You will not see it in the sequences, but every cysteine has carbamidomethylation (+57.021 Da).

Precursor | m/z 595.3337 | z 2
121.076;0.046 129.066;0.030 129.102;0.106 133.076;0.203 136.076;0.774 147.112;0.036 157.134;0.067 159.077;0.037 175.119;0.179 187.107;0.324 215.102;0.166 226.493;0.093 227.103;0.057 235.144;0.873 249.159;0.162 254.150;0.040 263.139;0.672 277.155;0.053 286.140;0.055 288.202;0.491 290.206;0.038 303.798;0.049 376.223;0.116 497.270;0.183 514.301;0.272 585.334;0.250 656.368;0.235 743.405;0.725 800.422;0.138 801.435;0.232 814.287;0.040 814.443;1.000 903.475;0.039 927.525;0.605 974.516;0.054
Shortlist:
1. VYLASAAPEIR, probability 0.99
Elemental formula: C54H88N14O16
Calculated mass: 1188.6503 Da
Precursor error: +2.2 ppm
Matched intensity: 79%
Bonds covered: 8 of 10
Species: Escherichia coli
Precursor neutral mass: 1188.653 Da
Identified fragments: 136.076 (imm(Y)), 159.077 (internal AS), 175.119 (y1), 227.103 (internal PE), 235.144 (a2), 249.159 (internal YL-CO), 263.139 (b2), 277.155 (internal YL), 288.202 (y2), 376.223 (b3), 497.270 (y4-NH3), 514.301 (y4), 585.334 (y5), 656.368 (y6), 743.405 (y7), 814.443 (y8), 927.525 (y9)

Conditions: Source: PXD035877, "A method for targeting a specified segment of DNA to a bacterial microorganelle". Derived from Escherichia coli. The study repurposes the Citrobacter freundii propanediol utilisation (Pdu) microcompartment, expressed in Escherichia coli, to package a specified DNA segment via an engineered LacI repressor targeted into the shell lumen. Twin-Strep-tagged microcompartments were affinity-purified, separated by SDS-PAGE, and selected gel bands were analysed by mass spectrometry to identify shell proteins and the PduD(1-18)-LacI-EGFP fusion. Conditions of this sample: strain: JW0336 (Keio collection, lacI deletion); material: affinity-purified Pdu microcompartments; treatment: L-arabinose induction; dose: 0.4% L-arabinose; time: 1 h induction; medium: M9 minimal medium with 0.2% glucose; extract: SDS-PAGE gel band tryptic digest; method: nanoLC C18, solariX XR FT-ICR, HCD MS/MS. Protein digestion was performed with trypsin. The technique used to fragment the peptides was HCD.